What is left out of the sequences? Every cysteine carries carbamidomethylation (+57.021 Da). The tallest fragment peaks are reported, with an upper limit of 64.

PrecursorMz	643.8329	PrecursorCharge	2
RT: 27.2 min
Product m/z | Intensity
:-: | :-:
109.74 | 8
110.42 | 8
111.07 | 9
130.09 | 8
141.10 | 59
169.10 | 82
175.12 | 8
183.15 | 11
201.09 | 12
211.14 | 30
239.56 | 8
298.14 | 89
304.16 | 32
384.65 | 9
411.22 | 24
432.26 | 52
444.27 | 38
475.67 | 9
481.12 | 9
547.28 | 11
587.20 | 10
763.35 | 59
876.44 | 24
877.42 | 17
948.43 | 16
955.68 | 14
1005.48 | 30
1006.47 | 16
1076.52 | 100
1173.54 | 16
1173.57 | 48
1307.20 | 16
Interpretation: IPAEITDDERK
Confidence in the match: firm
PTMs: none
Chemical formula: C54H91N15O21
Calculated mass: 1285.6514 Da
Bond coverage: 7 of 10
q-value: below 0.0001
Ion assignments: y1-NH3 130.09, int PA-CO 141.10, int PA 169.10, a2 183.15, int AE 201.09, b2 211.14, int PAE 298.14, b4 411.22, y3 432.26, y4 547.28, y6 763.35, y7 876.44, y8 1005.48, y9 1076.52, y10 1173.57

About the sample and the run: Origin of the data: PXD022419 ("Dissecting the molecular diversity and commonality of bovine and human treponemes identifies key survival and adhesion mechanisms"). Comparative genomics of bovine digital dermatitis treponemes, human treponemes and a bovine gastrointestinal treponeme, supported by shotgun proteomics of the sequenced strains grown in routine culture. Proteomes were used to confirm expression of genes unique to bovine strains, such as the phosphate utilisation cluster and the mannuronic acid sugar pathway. The sample: material: cell pellet. The digestion used trypsin. The data come from Q Exactive.